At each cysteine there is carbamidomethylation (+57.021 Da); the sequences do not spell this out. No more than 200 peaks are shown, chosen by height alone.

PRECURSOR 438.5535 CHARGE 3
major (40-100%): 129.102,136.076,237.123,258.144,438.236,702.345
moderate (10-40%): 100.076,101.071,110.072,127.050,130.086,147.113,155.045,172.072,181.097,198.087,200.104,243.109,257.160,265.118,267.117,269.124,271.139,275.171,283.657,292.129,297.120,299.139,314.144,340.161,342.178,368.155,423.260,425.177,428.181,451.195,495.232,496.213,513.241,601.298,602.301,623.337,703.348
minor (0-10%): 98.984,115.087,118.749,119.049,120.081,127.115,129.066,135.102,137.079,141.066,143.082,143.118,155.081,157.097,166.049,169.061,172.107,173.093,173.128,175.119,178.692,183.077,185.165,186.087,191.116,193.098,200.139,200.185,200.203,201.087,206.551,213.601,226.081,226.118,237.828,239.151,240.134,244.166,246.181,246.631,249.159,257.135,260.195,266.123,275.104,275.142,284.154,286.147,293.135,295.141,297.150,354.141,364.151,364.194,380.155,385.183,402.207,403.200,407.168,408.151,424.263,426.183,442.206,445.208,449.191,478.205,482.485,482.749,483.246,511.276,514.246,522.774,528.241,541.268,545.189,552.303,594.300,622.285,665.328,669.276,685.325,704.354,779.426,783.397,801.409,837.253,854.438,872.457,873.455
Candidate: GNAAQAVTYYQK (secure, 99%)
Chemical formula: C58H88N16O19
Precursor mass error: -1.9 ppm
Bond coverage: 9 of 11
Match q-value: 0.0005
Measured neutral mass: 1312.639 Da
Annotation:
147.113 → y1
275.171 → y2
601.298 → y4
702.345 → y5
801.409 → y6
872.457 → y7
172.072 → b2
243.109 → b3
314.144 → b4
442.206 → b5
513.241 → b6
129.102 → y1-H2O
130.086 → y1-NH3
257.160 → y2-H2O
258.144 → y2-NH3
685.325 → y5-NH3
783.397 → y6-H2O
854.438 → y7-H2O
155.045 → b2-NH3
226.081 → b3-NH3
297.120 → b4-NH3
425.177 → b5-NH3
495.232 → b6-H2O
496.213 → b6-NH3
594.300 → b7-H2O
115.087 → int(AA-CO)
143.082 → int(AA)
172.107 → int(AQ-CO)
186.087 → int(NA)
200.104 → int(AQ)
237.123 → int(TY-CO)
265.118 → int(TY)
271.139 → int(AAQ)
292.129 → int(YQ)
342.178 → int(AAQA)
385.183 → int(NAAQ)
428.181 → int(TYY)
101.071 → immonium Q
136.076 → immonium Y
137.079 → immonium Y 13C
266.123 → int(TY) 13C
293.135 → int(YQ) 13C
426.183 → b5-NH3 13C
514.246 → b6 13C
602.301 → y4 13C
703.348 → y5 13C
704.354 → y5 13C2
873.455 → y7 13C

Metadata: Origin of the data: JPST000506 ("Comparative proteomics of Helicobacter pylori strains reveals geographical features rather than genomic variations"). Sample details: organism: Helicobacter pylori. Cleavage enzyme: trypsin.